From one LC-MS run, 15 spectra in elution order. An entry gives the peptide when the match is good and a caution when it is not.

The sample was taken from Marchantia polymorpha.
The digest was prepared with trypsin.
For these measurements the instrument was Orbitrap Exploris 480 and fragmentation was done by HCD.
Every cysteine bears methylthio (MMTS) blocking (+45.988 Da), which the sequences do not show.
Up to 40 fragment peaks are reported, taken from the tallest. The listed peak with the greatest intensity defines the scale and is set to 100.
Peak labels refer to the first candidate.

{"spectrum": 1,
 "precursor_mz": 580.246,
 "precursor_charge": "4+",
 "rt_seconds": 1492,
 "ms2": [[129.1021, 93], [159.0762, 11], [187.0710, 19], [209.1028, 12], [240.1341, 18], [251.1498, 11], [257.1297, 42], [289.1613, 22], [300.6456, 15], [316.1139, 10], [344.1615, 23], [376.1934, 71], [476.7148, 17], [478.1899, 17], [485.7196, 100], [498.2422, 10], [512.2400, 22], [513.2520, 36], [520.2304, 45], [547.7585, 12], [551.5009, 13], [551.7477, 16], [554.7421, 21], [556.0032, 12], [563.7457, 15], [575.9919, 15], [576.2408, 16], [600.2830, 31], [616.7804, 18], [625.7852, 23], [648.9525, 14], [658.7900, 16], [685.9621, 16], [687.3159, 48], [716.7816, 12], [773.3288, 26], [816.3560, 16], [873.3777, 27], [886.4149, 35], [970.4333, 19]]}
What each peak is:
internal-AS 159.0762
internal-EG 187.0710
internal-HA 209.1028
b_2-H2O 240.1341
internal-LH 251.1498
y_5²⁺ 257.1297
y_3 289.1613
y_6²⁺ 300.6456
internal-EGE 316.1139
y_7²⁺ 344.1615
y_4 376.1934
y_10-H2O²⁺ 476.7148
y_14³⁺ 478.1899
y_10²⁺ 485.7196
b_9²⁺ 512.2400
y_5 513.2520
y_11-H3PO4²⁺ 520.2304
b_10²⁺ 547.7585
y_12-H3PO4²⁺ 563.7457
p-NH3⁴⁺ 575.9919
p-NH3⁴⁺+i 576.2408
y_6 600.2830
b_12-H3PO4²⁺ 625.7852
y_7 687.3159
y_14²⁺ 716.7816
b_7 773.3288
y_8 816.3560
y_9 873.3777
b_8 886.4149
y_10 970.4333
Rank 1: KEGEEAELHASS[+79.9663]PGESSHSGGR 95%

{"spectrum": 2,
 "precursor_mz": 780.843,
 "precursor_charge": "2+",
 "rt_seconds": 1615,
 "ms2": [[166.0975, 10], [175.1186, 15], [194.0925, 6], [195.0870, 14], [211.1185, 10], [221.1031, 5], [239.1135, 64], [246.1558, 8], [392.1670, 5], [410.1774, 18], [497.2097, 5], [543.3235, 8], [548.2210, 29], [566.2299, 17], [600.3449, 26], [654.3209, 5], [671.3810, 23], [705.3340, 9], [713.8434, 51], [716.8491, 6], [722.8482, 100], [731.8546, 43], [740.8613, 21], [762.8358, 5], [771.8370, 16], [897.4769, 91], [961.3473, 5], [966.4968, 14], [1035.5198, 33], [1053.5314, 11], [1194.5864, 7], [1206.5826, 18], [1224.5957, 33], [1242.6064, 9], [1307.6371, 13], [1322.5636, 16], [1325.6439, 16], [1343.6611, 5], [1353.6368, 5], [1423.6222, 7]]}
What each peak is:
y_1 175.1186
a_2 211.1185
b_2-H2O 221.1031
b_2 239.1135
y_2 246.1558
b_4-H2O 392.1670
b_4 410.1774
b_5 497.2097
y_5 543.3235
b_6-H3PO4 566.2299
y_6 600.3449
y_7 671.3810
p-H3PO4²⁺ 731.8546
p-H2O²⁺ 771.8370
y_9 897.4769
b_9 961.3473
y_10-H3PO4 966.4968
y_11-H3PO4 1053.5314
y_13-H3PO4 1224.5957
y_13 1322.5636
y_14-H3PO4 1325.6439
y_14 1423.6222
Rank 1: HTGNSS[+79.9663]PEAGPTVAR 99%

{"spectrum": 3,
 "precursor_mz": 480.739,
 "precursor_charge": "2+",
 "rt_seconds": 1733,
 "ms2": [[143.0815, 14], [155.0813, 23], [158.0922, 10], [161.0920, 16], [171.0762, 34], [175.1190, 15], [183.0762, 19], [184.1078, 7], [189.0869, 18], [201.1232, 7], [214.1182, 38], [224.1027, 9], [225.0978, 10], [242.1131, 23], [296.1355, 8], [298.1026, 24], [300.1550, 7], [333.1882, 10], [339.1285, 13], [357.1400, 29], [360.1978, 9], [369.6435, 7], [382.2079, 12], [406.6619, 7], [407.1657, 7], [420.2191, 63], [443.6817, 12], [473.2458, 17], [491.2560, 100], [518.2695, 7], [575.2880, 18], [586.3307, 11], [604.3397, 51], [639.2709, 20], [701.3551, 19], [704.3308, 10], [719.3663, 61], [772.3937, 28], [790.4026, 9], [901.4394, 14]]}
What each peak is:
a_2 143.0815
internal-T[-18.0106]A 155.0813
y_1-NH3 158.0922
internal-ST-CO 161.0920
b_2 171.0762
y_1 175.1190
internal-ST 189.0869
a_3 214.1182
b_3-H2O 224.1027
b_3 242.1131
internal-ADL 300.1550
y_3 333.1882
b_4-H2O 339.1285
b_4 357.1400
y_4 420.2191
y_5-H2O 473.2458
y_5 491.2560
y_6-H2O 586.3307
y_6 604.3397
y_7-H2O 701.3551
y_7 719.3663
y_8-H2O 772.3937
y_8 790.4026
Rank 1: ST[-18.0106]ADLASTGR 45%; else S[-18.0106]TADLASTGR 35%; else STAD[-18.0106]LASTGR 5%; else another sequence or form 15%

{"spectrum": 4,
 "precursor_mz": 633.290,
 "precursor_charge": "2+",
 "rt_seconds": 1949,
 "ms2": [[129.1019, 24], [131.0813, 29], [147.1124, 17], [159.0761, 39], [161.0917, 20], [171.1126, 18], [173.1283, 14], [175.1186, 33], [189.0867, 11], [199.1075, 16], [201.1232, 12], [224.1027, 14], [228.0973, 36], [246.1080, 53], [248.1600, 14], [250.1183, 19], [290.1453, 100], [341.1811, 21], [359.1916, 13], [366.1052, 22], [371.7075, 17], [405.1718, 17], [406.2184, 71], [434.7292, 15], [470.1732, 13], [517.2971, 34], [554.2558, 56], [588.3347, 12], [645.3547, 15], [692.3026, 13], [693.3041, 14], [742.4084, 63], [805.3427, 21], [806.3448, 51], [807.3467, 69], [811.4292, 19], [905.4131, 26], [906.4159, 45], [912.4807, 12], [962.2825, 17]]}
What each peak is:
y_1-H2O 129.1019
a_2 131.0813
y_1 147.1124
b_2 159.0761
y_2 248.1600
internal-APTA 341.1811
internal-PTS[+79.9663] 366.1052
y_8²⁺ 371.7075
y_9-H3PO4²⁺ 406.2184
y_5 517.2971
y_11²⁺ 554.2558
y_6 588.3347
y_7 645.3547
y_8 742.4084
y_9-H3PO4 811.4292
y_10-H3PO4 912.4807
Rank 1: SAPTS[+79.9663]PGAPTATK 99%

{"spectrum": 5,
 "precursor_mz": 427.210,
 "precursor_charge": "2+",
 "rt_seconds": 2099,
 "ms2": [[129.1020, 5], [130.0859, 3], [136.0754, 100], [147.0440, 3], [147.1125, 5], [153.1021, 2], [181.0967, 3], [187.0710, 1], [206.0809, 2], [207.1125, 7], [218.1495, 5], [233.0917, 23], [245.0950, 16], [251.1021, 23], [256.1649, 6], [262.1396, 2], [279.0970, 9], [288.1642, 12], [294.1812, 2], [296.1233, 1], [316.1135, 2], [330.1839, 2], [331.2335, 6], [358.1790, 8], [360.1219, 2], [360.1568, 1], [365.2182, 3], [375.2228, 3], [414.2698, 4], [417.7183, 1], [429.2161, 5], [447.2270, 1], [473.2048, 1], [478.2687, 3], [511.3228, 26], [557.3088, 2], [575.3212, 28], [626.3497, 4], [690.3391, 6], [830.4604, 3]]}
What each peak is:
y_1-H2O 129.1020
y_1-NH3 130.0859
imm. Y 136.0754
y_1 147.1125
y_2 218.1495
internal-PM[+15.9949] 245.0950
a_2 251.1021
y_5-CH4SO²⁺ 256.1649
b_2 279.0970
y_5²⁺ 288.1642
y_3 331.2335
internal-PM[+15.9949]I 358.1790
internal-DPM[+15.9949] 360.1219
y_4-CH4SO 414.2698
internal-PM[+15.9949]IA 429.2161
internal-DPM[+15.9949]I 473.2048
y_4 478.2687
y_5-CH4SO 511.3228
y_5 575.3212
y_6-CH4SO 626.3497
Rank 1: YDPM[+15.9949]IAK 99%

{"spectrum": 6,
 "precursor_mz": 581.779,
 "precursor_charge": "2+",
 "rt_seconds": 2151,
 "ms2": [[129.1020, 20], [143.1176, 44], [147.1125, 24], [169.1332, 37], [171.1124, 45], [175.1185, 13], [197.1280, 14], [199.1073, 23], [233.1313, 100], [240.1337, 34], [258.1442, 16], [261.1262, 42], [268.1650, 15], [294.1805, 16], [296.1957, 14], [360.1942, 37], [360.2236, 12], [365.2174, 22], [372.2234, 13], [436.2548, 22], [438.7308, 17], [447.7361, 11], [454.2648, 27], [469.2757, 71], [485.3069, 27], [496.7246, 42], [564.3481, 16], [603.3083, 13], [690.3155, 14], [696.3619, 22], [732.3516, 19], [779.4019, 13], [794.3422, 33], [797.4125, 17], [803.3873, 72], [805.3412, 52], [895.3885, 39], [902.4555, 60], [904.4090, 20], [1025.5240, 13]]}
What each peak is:
y_1-H2O 129.1020
a_2 143.1176
y_1 147.1125
b_2 171.1124
y_2-NH3 258.1442
b_3 268.1650
y_3 372.2234
y_9-H3PO4²⁺ 447.7361
y_4 469.2757
y_9²⁺ 496.7246
y_7-H3PO4 696.3619
y_7 794.3422
y_8-H3PO4 797.4125
y_8 895.3885
Rank 1: AVPTGTS[+79.9663]PPQK 85%; else AVPTGT[+79.9663]SPPQK 10%

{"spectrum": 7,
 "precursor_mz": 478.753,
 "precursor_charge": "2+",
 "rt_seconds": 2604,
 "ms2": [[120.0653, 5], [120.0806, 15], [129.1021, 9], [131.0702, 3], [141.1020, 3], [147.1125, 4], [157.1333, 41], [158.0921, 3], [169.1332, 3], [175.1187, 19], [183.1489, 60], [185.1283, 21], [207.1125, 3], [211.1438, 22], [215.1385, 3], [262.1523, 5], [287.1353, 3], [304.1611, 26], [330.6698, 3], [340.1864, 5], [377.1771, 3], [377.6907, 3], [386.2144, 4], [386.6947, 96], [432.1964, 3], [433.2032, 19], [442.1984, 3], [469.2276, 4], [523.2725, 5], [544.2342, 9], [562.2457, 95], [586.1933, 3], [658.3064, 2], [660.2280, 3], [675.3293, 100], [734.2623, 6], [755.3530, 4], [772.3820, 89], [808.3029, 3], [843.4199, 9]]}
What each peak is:
a_2 157.1333
y_1-NH3 158.0921
y_1 175.1187
internal-PL-CO 183.1489
b_2 185.1283
internal-PL 211.1438
y_2-NH3 287.1353
y_2 304.1611
internal-PLE 340.1864
y_6-H2O²⁺ 377.6907
y_6²⁺ 386.6947
y_3 433.2032
internal-PLEE 469.2276
y_4-H2O 544.2342
y_4 562.2457
y_5-NH3 658.3064
y_5 675.3293
y_6-NH3 755.3530
y_6 772.3820
y_7 843.4199
Rank 1: LAPLEEER 99%

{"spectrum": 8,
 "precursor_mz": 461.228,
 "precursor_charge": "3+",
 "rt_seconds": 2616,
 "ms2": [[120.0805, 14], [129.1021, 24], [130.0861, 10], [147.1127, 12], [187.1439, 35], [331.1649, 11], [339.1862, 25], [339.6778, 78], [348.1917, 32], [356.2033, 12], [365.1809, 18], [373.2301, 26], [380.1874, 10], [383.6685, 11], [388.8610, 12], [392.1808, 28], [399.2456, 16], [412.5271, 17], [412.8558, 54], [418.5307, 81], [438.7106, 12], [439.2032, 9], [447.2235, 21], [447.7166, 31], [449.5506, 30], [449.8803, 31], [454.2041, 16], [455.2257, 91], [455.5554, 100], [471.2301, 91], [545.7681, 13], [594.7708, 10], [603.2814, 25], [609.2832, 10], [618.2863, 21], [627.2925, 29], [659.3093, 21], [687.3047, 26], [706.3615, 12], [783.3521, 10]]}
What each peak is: no ion series assigned
Rank 1: no reliable match

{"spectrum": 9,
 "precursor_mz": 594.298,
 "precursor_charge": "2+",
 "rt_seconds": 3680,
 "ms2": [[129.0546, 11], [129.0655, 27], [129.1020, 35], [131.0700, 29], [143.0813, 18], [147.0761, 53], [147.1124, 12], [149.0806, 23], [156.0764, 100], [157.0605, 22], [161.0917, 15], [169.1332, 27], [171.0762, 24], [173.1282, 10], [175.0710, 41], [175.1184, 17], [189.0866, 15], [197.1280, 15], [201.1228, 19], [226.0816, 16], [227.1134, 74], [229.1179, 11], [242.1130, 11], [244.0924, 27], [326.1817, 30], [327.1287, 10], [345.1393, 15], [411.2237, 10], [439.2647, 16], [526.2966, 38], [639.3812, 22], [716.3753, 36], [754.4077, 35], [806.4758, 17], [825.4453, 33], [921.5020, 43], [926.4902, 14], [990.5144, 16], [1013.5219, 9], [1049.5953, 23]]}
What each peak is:
a_2 147.0761
y_1 156.0764
b_2-H2O 157.0605
internal-ST-CO 161.0917
internal-ST-H2O 171.0762
internal-LS-CO 173.1282
b_2 175.0710
internal-ST 189.0866
internal-LS 201.1228
y_2 227.1134
internal-DL 229.1179
b_3-H2O 244.0924
y_3 326.1817
b_4-H2O 345.1393
y_4 439.2647
y_5 526.2966
y_6 639.3812
y_7 754.4077
y_8 825.4453
y_9 926.4902
y_10 1013.5219
Rank 1: SSSTADLSLVAH 99%

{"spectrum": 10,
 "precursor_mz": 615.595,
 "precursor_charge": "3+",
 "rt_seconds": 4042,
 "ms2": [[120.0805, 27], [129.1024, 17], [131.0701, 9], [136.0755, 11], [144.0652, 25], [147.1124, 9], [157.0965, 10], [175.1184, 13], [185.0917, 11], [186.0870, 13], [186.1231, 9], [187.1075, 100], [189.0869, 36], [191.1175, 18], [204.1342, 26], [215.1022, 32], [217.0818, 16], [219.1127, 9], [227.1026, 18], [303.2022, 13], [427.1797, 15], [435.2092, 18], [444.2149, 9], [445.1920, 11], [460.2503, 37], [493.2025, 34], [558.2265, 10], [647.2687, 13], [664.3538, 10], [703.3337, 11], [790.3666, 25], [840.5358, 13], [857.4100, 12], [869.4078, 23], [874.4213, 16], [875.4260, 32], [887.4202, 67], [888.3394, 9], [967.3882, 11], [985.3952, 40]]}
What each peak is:
internal-PS-CO 157.0965
y_1 175.1184
internal-PS 185.0917
internal-AN 186.0870
a_2 187.1075
internal-TS 189.0869
b_2 215.1022
b_4-H2O 427.1797
y_9-H3PO4²⁺ 444.2149
b_4 445.1920
y_4 460.2503
y_9²⁺ 493.2025
b_5-H2O 558.2265
b_6 647.2687
y_7-H3PO4 703.3337
y_8-H3PO4 790.3666
y_9-H3PO4 887.4202
y_8 888.3394
y_9-H2O 967.3882
y_9 985.3952
Rank 1: DVETMANVPSSSS[+79.9663]PTSR 70%; else DVETMANVPSSS[+79.9663]SPTSR 15%; else DVETMANVPSS[+79.9663]SSPTSR 10%

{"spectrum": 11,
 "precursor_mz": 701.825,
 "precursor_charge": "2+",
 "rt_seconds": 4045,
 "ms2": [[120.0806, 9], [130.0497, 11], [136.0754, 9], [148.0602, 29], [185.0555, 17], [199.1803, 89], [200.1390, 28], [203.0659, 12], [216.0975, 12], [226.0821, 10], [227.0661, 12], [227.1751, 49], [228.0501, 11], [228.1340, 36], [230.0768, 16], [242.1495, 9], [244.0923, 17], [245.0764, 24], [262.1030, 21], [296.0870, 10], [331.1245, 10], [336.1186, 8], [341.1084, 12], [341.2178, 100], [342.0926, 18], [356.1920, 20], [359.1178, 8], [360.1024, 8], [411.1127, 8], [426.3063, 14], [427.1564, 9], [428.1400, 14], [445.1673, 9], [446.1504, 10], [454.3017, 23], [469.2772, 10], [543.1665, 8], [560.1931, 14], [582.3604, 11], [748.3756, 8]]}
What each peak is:
y_1-H2O 130.0497
y_1 148.0602
internal-N[+0.9840]S-H2O 185.0555
a_2 199.1803
internal-IN-CO 200.1390
internal-N[+0.9840]S 203.0659
internal-SQ 216.0975
b_2 227.1751
internal-IN 228.1340
internal-NN[+0.9840] 230.0768
internal-LQ 242.1495
y_2-H2O 244.0923
y_2-NH3 245.0764
y_2 262.1030
internal-N[+0.9840]SQ 331.1245
b_3 341.2178
internal-NLQ 356.1920
y_3-H2O 359.1178
y_3-NH3 360.1024
a_4 426.3063
internal-QNN[+0.9840]S 445.1673
internal-N[+0.9840]SQD 446.1504
b_4 454.3017
internal-INLQ 469.2772
b_5 582.3604
Rank 1: LINLQNN[+0.9840]SQDNE 45%; else LINLQN[+0.9840]NSQDNE 40%; else LINLQNNSQ[+0.9840]DNE 10%

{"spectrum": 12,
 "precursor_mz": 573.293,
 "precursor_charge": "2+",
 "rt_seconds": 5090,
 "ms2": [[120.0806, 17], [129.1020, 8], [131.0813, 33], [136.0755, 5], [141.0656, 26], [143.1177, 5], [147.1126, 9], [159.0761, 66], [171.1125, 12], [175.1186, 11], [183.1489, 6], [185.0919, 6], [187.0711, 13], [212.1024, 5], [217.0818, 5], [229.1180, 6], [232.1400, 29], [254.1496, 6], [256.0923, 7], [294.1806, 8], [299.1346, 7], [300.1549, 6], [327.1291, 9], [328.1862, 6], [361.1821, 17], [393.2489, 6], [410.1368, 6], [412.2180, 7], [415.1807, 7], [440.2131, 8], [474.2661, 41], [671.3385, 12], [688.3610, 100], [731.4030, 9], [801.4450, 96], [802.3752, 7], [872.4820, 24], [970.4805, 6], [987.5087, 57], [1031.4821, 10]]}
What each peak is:
a_2 131.0813
b_2-H2O 141.0656
b_2 159.0761
y_1 175.1186
internal-N[+0.9840]A 187.0711
internal-TN[+0.9840] 217.0818
internal-LD 229.1180
y_2 232.1400
b_3-H2O 256.0923
internal-N[+0.9840]AL 300.1549
b_4-H2O 327.1291
internal-LDV 328.1862
y_3 361.1821
internal-N[+0.9840]ALD 415.1807
b_5-H2O 440.2131
y_4 474.2661
y_6-NH3 671.3385
y_6 688.3610
y_7 801.4450
y_8 872.4820
y_9-NH3 970.4805
y_9 987.5087
Rank 1: GTN[+0.9840]ALDVLEGR 99%

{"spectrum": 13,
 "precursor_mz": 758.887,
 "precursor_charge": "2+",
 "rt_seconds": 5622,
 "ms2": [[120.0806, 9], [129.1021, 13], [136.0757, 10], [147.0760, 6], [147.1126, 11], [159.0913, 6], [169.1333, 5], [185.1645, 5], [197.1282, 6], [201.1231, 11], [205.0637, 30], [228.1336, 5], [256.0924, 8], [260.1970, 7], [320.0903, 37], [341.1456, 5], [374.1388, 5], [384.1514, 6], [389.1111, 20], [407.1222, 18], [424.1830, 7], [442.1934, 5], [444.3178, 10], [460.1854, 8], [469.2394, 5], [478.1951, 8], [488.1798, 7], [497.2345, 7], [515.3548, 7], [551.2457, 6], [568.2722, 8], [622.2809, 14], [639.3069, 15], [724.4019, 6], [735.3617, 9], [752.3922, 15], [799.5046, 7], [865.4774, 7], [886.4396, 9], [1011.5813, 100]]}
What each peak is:
y_1-H2O 129.1021
y_1 147.1126
internal-VP-CO 169.1333
internal-VP 197.1282
b_2 205.0637
internal-NL 228.1336
b_3-CH4SO 256.0924
y_2 260.1970
b_3 320.0903
internal-PDGN 384.1514
b_4-H2O 389.1111
b_4 407.1222
b_5-CH4SO 442.1934
y_4 444.3178
b_5-H2O 488.1798
internal-PDGNL 497.2345
y_5 515.3548
internal-PDGNLA 568.2722
y_8 799.5046
y_10 1011.5813
Rank 1: M[+15.9949]GDSVPDGNLAAILK 99%

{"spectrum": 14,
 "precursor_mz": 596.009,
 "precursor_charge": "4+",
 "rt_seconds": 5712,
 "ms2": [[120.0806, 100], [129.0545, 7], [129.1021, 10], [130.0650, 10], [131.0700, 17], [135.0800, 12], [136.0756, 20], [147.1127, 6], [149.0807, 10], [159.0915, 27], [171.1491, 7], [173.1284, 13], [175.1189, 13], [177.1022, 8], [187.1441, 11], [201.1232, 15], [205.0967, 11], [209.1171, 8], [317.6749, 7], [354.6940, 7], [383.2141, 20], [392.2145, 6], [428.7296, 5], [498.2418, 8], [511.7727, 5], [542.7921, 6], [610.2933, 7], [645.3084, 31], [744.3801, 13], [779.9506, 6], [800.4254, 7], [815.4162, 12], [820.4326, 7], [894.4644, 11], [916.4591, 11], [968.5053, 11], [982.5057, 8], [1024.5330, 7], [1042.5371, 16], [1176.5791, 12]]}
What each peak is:
imm. F 120.0806
imm. Y 136.0756
imm. W 159.0915
y_1 175.1189
a_2 177.1022
b_2 205.0967
y_3 383.2141
y_4 498.2418
y_5 645.3084
y_6 744.3801
y_7 815.4162
y_8 916.4591
y_10 1176.5791
Rank 1: FGNWDANDHM[+15.9949]PYTAVFDHAR via the M+1 peak 60%; else FGNW[+15.9949]DANDHMPYTAVFDHAR via the M+1 peak 25%; else another sequence or form 15%

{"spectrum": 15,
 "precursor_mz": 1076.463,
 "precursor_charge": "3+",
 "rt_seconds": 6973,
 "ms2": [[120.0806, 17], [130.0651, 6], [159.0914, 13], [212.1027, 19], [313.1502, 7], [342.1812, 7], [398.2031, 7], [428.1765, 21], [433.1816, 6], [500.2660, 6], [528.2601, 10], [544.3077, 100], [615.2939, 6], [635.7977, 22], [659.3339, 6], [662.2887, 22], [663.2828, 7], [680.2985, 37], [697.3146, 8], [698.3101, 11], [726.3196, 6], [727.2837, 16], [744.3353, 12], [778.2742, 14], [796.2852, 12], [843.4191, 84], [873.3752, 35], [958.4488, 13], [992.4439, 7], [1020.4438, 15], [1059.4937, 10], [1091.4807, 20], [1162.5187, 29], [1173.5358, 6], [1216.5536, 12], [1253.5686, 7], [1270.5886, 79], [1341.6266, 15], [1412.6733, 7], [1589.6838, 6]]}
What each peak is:
imm. F 120.0806
imm. W 159.0914
internal-PN 212.1027
internal-PNT 313.1502
internal-PPF 342.1812
internal-PSNV 398.2031
internal-PNTD 428.1765
internal-PPFW 528.2601
y_5 544.3077
internal-PPFWS 615.2939
y_12²⁺ 635.7977
y_6 659.3339
b_8-H3PO4 698.3101
internal-PPFWSE 744.3353
b_8-H2O 778.2742
b_8 796.2852
y_8 843.4191
y_9 958.4488
y_10 1059.4937
y_11 1173.5358
y_22²⁺ 1216.5536
y_12-NH3 1253.5686
y_12 1270.5886
y_13 1341.6266
y_14 1412.6733
Rank 1: GTSS[+79.9663]PNTAPPFWSEEFAAPNTDPSDPSNVK 65%; else GTS[+79.9663]SPNTAPPFWSEEFAAPNTDPSDPSNVK 15%; else another sequence or form 20%